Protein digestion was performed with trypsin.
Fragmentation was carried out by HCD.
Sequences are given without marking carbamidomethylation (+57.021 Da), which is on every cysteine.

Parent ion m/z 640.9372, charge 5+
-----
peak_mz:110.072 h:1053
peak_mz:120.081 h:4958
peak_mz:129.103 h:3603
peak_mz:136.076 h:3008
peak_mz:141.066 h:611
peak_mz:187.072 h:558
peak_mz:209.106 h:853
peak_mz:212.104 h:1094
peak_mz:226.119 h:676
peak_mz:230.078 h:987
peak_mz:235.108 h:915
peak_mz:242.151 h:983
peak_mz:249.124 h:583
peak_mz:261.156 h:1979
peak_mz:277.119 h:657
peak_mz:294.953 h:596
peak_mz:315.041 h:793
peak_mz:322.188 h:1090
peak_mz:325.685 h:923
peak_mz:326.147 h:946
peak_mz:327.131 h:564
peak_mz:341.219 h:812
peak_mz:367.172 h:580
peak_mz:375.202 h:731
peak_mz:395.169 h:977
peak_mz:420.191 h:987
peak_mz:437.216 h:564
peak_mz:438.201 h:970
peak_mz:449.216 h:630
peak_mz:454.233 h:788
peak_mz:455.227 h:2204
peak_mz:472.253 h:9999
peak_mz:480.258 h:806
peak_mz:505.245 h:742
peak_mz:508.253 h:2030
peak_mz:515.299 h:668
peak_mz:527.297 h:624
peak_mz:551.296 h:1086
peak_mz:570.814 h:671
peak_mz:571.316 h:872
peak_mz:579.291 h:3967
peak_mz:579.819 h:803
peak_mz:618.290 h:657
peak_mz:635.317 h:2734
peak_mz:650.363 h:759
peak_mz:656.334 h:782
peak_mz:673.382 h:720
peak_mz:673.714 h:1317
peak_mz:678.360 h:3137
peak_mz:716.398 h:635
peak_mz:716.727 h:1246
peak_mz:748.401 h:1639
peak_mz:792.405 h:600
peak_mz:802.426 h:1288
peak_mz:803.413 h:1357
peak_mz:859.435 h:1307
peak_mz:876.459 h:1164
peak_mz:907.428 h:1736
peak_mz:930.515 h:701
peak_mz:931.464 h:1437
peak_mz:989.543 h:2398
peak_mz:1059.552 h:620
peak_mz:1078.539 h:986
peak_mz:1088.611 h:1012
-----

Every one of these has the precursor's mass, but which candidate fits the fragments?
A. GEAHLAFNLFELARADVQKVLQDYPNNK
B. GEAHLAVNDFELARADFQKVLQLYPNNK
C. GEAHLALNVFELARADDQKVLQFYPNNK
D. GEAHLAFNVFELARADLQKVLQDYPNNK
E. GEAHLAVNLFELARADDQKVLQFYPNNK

Pick B, GEAHLAVNDFELARADFQKVLQLYPNNK.

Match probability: 99%
Fragment ions: 472.253 -> y4, 120.081 -> immonium F, 579.291 -> b6, 129.103 -> y1-18, 678.360 -> b7, 136.076 -> immonium Y, 635.317 -> y5, 989.543 -> y8, 455.227 -> y4-17, 508.253 -> b5, 261.156 -> y2, 907.428 -> b9, 748.401 -> y6, 673.714 -> y17^3 13C, 859.435 -> y7-17, 716.727 -> y18^3 13C, 876.459 -> y7, 212.104 -> int PN, 322.188 -> int AHL, 551.296 -> a6, 110.072 -> immonium H, 1088.611 -> y9, 230.078 -> int ND, 242.151 -> int LQ, 395.169 -> b4, 326.147 -> int PNN, 209.106 -> int AH, 341.219 -> int VLQ, 480.258 -> a5, 650.363 -> a7, 375.202 -> y3, 673.382 -> y17^3, 277.119 -> int FE, 618.290 -> y5-17, 716.398 -> y18^3, 792.405 -> b8, 249.124 -> int FE-28, 367.172 -> a4, 187.072 -> b2